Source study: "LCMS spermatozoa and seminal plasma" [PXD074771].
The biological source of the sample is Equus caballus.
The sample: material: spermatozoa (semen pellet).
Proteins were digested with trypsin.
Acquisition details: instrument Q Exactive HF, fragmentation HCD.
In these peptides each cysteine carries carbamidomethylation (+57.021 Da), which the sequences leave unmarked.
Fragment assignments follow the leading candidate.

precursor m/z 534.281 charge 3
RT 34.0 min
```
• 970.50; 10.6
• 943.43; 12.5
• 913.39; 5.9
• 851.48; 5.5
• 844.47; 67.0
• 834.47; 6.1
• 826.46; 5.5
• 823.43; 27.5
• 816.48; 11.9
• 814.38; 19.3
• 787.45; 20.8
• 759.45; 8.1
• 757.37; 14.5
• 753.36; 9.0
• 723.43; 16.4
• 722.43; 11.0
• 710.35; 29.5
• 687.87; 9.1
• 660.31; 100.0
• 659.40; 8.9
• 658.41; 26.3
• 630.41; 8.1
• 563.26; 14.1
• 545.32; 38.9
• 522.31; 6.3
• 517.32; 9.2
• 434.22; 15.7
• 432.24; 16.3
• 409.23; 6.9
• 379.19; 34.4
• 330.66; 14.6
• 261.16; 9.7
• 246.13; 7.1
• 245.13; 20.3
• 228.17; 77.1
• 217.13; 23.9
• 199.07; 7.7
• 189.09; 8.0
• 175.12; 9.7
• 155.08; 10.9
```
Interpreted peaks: y1 +R = 175.12, y4 +AMG = 434.22, y5 +E = 563.26, y6 +P = 660.31, y6 2+ = 330.66, y7 +P = 757.37, y7 2+ = 379.19, y8 +G = 814.38, y9 +E = 943.43, b3 +RFQ = 432.24, b4 +L = 545.32, b5 +L = 658.41, b6 +E = 787.45, b7 +G = 844.47, b7-H2O = 826.46, a4 = 517.32, a5 = 630.41, a6 = 759.45, internal GP = 155.08
First choice: RFQLLEGPPEAMGR
Probability correct: 99%
Other possibilities: -
Modified residues: none
Formula: C70H113N21O20S
Calculated mass: 1599.8191 Da
Explained intensity: 58%
Taxon: Equus caballus
Precursor neutral mass: 1599.821 Da